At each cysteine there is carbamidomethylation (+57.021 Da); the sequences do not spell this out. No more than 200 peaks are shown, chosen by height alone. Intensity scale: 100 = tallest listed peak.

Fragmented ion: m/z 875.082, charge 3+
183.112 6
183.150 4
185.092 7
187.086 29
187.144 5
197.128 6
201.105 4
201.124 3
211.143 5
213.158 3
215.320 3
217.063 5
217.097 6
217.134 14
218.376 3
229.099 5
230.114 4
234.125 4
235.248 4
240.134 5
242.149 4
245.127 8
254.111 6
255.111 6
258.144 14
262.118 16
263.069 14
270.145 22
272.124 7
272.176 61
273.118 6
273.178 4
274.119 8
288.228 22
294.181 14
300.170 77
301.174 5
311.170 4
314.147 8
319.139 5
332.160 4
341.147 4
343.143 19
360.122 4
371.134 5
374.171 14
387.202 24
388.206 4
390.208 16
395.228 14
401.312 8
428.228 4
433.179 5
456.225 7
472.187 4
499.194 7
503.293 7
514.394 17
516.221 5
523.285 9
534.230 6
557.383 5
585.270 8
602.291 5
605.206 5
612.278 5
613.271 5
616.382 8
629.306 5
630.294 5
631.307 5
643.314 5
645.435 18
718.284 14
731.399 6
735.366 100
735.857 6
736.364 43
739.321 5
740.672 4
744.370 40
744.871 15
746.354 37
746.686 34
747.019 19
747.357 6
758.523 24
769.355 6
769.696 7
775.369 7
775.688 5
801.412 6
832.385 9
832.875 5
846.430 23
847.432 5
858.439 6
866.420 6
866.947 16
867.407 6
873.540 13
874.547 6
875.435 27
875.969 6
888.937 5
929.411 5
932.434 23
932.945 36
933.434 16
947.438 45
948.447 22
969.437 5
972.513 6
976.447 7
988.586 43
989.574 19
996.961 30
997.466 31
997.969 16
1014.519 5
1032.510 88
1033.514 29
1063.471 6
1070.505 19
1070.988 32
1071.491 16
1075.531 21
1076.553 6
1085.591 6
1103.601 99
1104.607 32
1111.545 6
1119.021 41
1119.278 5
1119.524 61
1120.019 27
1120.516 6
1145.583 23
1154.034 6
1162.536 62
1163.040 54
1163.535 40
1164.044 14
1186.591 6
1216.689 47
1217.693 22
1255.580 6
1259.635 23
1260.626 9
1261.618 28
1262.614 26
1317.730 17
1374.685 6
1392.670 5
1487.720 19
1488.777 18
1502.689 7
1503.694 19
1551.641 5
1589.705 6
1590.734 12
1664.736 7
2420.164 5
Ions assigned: 294.181 is y2 +FK, 395.228 is y3 +T, 523.285 is y4 +Q, 735.366 is y6 +PD, 947.438 is y8 +PD, 1075.531 is y9 +K, 1261.618 is y11 +GE, 631.307 is y11++, 1374.685 is y12 +I, 832.385 is y14++ +CE, 888.937 is y15++ +L, 932.434 is y16++ +S, 996.961 is y17++ +E, 1070.505 is y18++ +F, 1119.021 is y19++ +P, 746.354 is y19+++, 1162.536 is y20++ +S, 1255.580 is y21++ +W, 300.170 is b2 +LW, 387.202 is b3 +S, 1154.034 is y20-NH3++, 272.176 is a2, 314.147 is internal SPF-H2O, 332.160 is internal SPF, 341.147 is internal PDQ, 374.171 is internal PFE, 273.178 is a2 M+1, 301.174 is b2 M+1, 388.206 is b3 M+1, 736.364 is y6 M+1, 746.686 is y19+++ M+1, 747.019 is y19+++ M+2, 747.357 is y19+++ M+3, 948.447 is y8 M+1, 997.466 is y17++ M+1, 997.969 is y17++ M+2, 1119.524 is y19++ M+1, 1120.019 is y19++ M+2, 1120.516 is y19++ M+3, 1163.040 is y20++ M+1, 1163.535 is y20++ M+2, 1164.044 is y20++ M+3, 1262.614 is y11 M+1
Best hit: LWSPFESLCEIGEKPDPDQTFK, probability 99%
Chemical formula: C119H175N27O38S
Monoisotopic mass: 2622.2312 Da
Bonds covered: 16 of 21
Protein match: Cell division cycle protein 27 homolog (CDC27, P30260)
Position in protein: 148-169
Protein's organism: Homo sapiens
Stretches of unproven order: C9-E10, G12-E13, P15-D16, P17-D18, F21-K22

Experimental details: The analysed material came from Homo sapiens. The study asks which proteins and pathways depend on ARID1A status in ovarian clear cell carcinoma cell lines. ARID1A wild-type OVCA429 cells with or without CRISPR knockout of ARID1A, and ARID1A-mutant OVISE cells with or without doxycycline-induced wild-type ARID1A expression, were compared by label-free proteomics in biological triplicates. Acquired with HCD fragmentation.